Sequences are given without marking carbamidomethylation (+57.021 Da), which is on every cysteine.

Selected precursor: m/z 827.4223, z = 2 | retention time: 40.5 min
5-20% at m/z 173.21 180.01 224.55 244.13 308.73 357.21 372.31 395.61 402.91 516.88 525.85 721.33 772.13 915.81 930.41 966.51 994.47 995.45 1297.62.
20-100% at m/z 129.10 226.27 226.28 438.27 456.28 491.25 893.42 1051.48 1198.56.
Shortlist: {"LDKVFGTATTESEQK": "99%"}
Modifications: none | Calculated mass: 1652.8257 Da | Explained intensity: 58% | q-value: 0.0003 | Protein: Large ribosomal subunit protein uL4 C-terminal domain-containing protein (CHLRE_09g397697v5, A8J0I0) | Species: Chlamydomonas reinhardtii | Precursor neutral mass: 1652.830 Da
Peak identities: 491.25 is y4, 721.33 is y6, 893.42 is y8, 994.47 is y9, 1051.48 is y10, 1198.56 is y11, 1297.62 is y12, 357.21 is b3, 456.28 is b4, 129.10 is y1-H2O, 438.27 is b4-H2O, 244.13 is internal DK

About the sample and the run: Species in the dataset: Synechocystis sp. PCC 6803 and Chlamydomonas reinhardtii. Conditions of this sample: extract: co-immunoprecipitation eluate, in-gel trypsin digest. Digestion: trypsin. The fragments were produced by HCD.